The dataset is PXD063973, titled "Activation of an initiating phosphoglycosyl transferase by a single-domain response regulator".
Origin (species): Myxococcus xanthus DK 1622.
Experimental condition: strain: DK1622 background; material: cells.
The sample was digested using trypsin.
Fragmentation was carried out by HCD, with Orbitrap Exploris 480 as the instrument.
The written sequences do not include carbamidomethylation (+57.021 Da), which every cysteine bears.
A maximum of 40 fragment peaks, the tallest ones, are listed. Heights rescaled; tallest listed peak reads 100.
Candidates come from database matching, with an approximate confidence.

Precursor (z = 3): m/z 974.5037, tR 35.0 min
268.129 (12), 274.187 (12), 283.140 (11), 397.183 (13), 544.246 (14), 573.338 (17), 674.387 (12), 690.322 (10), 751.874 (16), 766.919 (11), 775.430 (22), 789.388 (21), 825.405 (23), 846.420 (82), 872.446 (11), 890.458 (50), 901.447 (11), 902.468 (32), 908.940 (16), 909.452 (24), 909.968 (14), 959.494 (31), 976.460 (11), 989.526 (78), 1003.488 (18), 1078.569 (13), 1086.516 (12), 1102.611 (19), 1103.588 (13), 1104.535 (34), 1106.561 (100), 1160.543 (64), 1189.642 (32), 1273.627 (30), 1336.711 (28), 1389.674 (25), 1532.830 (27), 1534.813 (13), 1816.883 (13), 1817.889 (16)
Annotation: y2 274.187; y5 573.338; y6 674.387; y14(2+) 766.919; y7 775.430; b9 872.446; y8 890.458; b18-H2O(2+) 901.447; y9 989.526; b10 1003.488; b11-H2O 1086.516; y10 1102.611; b11 1104.535; y11 1189.642; y12 1336.711; b14 1389.674; y14 1532.830
Top candidate: TKNVGDSVAMTPSTPVFSIVDTTGLEVR, fairly confident
PTMs: none; Elemental formula: C126H209N33O44S; Cleavages seen: 13 of 27; Taxon: Myxococcus xanthus; Measured neutral mass: 2920.489 Da; Residues the ladder does not order: T1-A9, P12-T14, P15-V16, G24-E26, V27-R28